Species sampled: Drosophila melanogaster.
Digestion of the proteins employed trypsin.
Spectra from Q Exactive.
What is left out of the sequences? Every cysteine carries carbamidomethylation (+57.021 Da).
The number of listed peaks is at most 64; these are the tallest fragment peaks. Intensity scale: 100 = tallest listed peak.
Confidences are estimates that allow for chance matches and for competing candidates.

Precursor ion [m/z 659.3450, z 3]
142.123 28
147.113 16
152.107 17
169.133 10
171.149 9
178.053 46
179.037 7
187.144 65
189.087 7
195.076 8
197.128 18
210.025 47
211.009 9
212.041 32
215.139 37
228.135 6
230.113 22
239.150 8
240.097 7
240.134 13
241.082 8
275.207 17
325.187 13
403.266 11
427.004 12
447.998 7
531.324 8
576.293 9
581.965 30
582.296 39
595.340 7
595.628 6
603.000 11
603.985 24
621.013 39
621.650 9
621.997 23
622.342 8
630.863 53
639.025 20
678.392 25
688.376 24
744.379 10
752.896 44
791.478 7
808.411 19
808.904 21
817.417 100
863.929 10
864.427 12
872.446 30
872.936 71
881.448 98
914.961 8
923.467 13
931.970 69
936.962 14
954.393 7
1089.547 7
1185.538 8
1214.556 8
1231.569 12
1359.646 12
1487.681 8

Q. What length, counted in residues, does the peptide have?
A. The peptide has 16 residues.

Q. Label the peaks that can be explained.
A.
| m/z | ion |
|---|---|
| 817.417 | y13++ |
| 881.448 | y14++ |
| 872.936 | y14-NH3++ |
| 931.970 | y15++ |
| 187.144 | a2 |
| 630.863 | y10++ |
| 752.896 | y12++ |
| 215.139 | b2 |
| 872.446 | y14-H2O++ |
| 678.392 | y5 |
| 688.376 | y11++ |
| 230.113 | int. TQ |
| 808.904 | y13-NH3++ |
| 808.411 | y13-H2O++ |
| 197.128 | b2-H2O |
| 275.207 | y2 |
| 147.113 | y1 |
| 325.187 | b3-H2O |
| 403.266 | y3 |
| 744.379 | y12-NH3++ |
| 621.650 | y15+++ |
| 531.324 | y4 |
| 1185.538 | b10 |
| 791.478 | y6 |
| 595.340 | y9++ |

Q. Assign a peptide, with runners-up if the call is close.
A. LTQEEDARNQLFQQKK
How sure: confident, 99%
Not ruled out: none